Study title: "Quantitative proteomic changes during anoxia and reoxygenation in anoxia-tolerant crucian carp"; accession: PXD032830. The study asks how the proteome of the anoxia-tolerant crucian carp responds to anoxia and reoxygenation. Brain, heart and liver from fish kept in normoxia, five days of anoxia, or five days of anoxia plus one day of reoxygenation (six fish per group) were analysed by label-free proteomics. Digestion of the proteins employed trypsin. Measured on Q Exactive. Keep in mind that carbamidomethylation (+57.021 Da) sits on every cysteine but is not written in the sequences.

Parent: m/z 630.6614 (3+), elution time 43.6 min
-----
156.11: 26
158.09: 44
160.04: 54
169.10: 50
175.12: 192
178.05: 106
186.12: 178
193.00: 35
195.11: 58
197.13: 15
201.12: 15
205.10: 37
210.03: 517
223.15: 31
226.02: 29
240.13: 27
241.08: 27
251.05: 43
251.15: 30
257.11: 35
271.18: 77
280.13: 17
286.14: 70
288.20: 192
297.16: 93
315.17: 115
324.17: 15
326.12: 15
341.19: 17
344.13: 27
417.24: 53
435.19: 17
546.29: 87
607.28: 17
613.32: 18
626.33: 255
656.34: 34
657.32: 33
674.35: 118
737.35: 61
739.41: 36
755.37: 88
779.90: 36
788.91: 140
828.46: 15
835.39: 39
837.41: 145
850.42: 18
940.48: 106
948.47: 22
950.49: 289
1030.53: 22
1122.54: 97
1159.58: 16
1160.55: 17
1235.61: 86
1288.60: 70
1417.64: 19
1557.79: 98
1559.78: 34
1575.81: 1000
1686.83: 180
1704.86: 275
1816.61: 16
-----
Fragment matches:
y1-NH3	158.09
b2-NH3	169.10
y1	175.12
b2	186.12
y2-NH3	271.18
internal-LGD	286.14
y2	288.20
b3-H2O	297.16
b3	315.17
internal-PSR	341.19
y3	417.24
y4	546.29
internal-PSRLGD	626.33
y5-H2O	656.34
y5-NH3	657.32
y5	674.35
y13-NH3²⁺	779.90
y6	837.41
b9	940.48
y7	950.49
y9	1122.54
y10	1235.61
y13-H2O	1557.79
y13	1575.81
y14-H2O	1686.83
y14	1704.86
Shortlist: {"GKEPSRLGDIYQEELR": "99%"}
Theoretical neutral mass: 1888.9643 Da | Share of listed intensity explained: 68% | Bonds covered: 11 of 15 | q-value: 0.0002 | Order not fixed by the main ion series: G1-K2, P4-R6, G8-D9